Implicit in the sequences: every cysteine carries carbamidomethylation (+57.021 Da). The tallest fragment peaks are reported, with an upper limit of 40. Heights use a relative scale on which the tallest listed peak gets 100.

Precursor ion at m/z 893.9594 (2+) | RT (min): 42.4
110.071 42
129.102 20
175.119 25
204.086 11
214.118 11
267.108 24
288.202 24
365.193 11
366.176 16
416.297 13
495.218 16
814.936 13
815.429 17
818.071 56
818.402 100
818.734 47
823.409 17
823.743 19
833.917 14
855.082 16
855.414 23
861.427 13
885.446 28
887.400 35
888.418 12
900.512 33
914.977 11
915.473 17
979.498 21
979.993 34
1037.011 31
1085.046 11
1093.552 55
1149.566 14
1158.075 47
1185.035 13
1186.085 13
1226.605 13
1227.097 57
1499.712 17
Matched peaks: 175.119 y1 +R; 288.202 y2 +L; 900.512 y7; 887.400 b7; 1499.712 b12; 885.446 p-NH3 2+
Peptide matches:
- NMIREQDLQLEELR, possible, 60%

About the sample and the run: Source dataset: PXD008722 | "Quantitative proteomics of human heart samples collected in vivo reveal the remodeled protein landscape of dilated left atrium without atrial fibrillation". The sample comes from Homo sapiens. Sample details: material: right atrium biopsy; clinical group: mitral valve regurgitation; fraction: 3. Digestion: trypsin. MS instrument: Q Exactive | fragmentation: HCD.